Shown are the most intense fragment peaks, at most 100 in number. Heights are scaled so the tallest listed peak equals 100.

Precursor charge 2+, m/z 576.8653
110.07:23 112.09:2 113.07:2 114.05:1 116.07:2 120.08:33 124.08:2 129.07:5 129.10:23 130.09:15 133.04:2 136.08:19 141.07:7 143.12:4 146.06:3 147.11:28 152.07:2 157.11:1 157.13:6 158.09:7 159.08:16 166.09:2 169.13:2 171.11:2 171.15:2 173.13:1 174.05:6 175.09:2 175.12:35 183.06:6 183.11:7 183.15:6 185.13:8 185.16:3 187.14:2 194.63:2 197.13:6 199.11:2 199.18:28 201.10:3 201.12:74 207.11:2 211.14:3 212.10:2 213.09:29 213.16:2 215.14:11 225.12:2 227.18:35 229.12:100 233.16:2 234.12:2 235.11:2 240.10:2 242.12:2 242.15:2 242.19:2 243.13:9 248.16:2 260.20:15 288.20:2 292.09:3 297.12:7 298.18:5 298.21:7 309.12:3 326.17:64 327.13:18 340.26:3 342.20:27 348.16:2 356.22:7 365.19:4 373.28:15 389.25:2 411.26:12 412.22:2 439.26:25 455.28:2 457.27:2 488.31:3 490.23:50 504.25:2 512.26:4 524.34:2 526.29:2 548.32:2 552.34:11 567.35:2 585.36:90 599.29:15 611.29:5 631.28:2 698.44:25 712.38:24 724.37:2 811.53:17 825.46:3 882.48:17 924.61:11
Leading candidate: VELLIPDILK
Confidence: very strong, 99%
Modified residues: none
Elemental formula: C55H97N11O15
Monoisotopic mass: 1151.7166 Da
Mass error: -0.4 ppm
Bonds covered: 8 of 9
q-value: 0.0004
Protein: SFRICE_015948 (LOC118269642, A0A2H1WAH8)
Protein's organism: Spodoptera frugiperda
Measured neutral mass: 1151.716 Da
Peak labels: 129.10 y1-18, 130.09 y1-17, 147.11 y1, 201.12 a2, 229.12 b2, 242.19 y2-18, 260.20 y2, 326.17 int(IPD), 340.26 int(LLI), 342.20 b3, 356.22 int(ELL), 373.28 y3, 439.26 int(LIPD), 455.28 b4, 488.31 y4, 567.35 y5-18, 585.36 y5, 698.44 y6, 811.53 y7, 924.61 y8

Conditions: Species listed for the study: Spodoptera frugiperda and Trichoplusia ni. Experimental condition: strain: Sf21; material: cells; extract: tryptic peptides, high pH reversed-phase prefractionated; method: MaxQuant Andromeda peak list, HCD FTMS. The peptides come from proteins digested with trypsin. These are deconvoluted peaks, so an ion of higher charge, the precursor included, can appear at its 1+ m/z.